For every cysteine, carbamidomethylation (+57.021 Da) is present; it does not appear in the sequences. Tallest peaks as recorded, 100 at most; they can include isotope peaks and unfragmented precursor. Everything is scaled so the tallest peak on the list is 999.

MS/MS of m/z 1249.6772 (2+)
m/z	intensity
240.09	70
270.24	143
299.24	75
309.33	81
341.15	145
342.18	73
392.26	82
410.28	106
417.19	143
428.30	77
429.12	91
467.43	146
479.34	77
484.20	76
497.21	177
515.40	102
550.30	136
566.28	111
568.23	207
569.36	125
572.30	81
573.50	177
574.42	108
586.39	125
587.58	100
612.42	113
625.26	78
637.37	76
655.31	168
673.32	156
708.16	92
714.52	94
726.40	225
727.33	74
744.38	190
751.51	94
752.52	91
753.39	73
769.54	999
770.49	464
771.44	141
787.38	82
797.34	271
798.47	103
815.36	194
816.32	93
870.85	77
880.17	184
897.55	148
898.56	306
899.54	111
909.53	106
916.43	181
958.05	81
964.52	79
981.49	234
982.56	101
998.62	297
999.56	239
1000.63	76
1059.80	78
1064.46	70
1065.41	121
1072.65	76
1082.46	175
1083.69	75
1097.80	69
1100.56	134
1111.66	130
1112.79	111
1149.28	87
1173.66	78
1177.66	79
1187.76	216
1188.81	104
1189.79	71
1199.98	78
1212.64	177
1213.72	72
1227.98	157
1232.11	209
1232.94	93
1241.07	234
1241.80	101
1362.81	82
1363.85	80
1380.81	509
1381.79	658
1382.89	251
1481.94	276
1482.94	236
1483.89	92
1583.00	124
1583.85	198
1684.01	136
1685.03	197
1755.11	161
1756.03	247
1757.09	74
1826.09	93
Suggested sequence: TPAASSASAATTTPATLTKPVGVNVGK [99%]
Calculated monoisotopic mass: 2497.3388 Da; Precursor error: +0.4 ppm; Bond coverage: 18 of 26; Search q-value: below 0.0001; Precursor neutral mass: 2497.340 Da; Order not shown by the fragments: T1-A3, P14-A15, P20-V21, G22-V23, N24-K27
Ion assignments:
y4	417.19
y6	573.50
y8	769.54
y9	897.55
y10	998.62
y11	1111.66
y12	1212.64
y14	1380.81
y15	1481.94
y16	1583.00
y17	1684.01
y18	1755.11
y19	1826.09
b3	270.24
b4	341.15
b5	428.30
b6	515.40
b7	586.39
b8	673.32
b9	744.38
b10	815.36
b11	916.43
y8-H2O	751.51
y14-H2O	1362.81
b5-H2O	410.28
b6-H2O	497.21
b7-H2O	568.23
b8-H2O	655.31
b9-H2O	726.40
b10-H2O	797.34
b11-H2O	898.56
b13-H2O	1100.56
b18-H2O	1583.85
a10	787.38
y8+i	770.49
b10-H2O+i	798.47
b10+i	816.32
b11-H2O+i	899.54
y11+i	1112.79
y12+i	1213.72
y15+i	1482.94

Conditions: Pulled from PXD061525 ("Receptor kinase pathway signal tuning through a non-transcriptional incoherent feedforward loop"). The sample derives from Arabidopsis thaliana. Recorded for this sample: treatment: CLE45 peptide; material: roots; dose: 20 nM; time: 3 h treatment; extract: anti-GFP immunoprecipitate, gel lane 15-250 kDa. Enzyme used for proteolysis: trypsin. Spectra from Orbitrap Fusion. The fragment scans are low resolution (about ±0.5 m/z).